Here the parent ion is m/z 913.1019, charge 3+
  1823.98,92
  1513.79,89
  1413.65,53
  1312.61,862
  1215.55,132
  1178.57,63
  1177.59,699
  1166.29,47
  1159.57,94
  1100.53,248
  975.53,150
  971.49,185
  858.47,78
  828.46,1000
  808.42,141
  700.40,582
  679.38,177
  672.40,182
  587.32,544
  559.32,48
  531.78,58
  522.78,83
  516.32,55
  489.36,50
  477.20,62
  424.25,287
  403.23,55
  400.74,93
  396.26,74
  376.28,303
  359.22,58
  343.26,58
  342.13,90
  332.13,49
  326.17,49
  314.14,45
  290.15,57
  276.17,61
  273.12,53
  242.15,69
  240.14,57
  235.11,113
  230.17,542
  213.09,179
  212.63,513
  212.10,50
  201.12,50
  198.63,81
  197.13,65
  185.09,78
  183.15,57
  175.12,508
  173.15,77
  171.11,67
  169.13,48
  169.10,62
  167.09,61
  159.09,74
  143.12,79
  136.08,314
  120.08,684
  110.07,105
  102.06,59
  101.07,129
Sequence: (tmt)-H(cam)YLQFSDFTPDEYEYLLDR
Reliability: 90%
Modified residues: a TMT 6/10/11-plex tag on the N-terminus and carbamidomethylation on H1
Chemical formula: C124[13C]4H178N27[15N]O39
Theoretical neutral mass: 2736.2911 Da
Precursor error: -2.6 ppm
Source protein: Ornithine carbamoyltransferase (argF, Q0K783)
Protein positions: 8-26
Organism: Cupriavidus necator
What each peak is:
mz,ion
101.07,Q immonium
102.06,E immonium
110.07,H immonium
120.08,F immonium
136.08,Y immonium
175.12,y1
185.09,internal PD-CO
212.63,b1^2
213.09,internal PD
230.17,intact tag
235.11,internal FS
242.15,internal LQ
273.12,y2-NH3
290.15,y2
314.14,internal TPD
342.13,internal PDE
396.26,a1
403.23,y3
424.25,b1
516.32,y4
522.78,b6-H2O^2
531.78,b6^2
559.32,a2
587.32,b2
672.40,a3
679.38,y5
700.40,b3
808.42,y6
828.46,b4
971.49,y7
975.53,b5
1100.53,y8
1159.57,b7-H2O
1177.59,b7
1215.55,y9
1312.61,y10
1413.65,y11

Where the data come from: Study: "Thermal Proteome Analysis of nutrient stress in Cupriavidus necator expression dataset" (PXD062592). organism=Cupriavidus necator H16. Sample details: strain: H16; material: cells. Protease used: trypsin. Recorded on Q Exactive. The software merged each recognised isotope cluster into one peak at charge 1.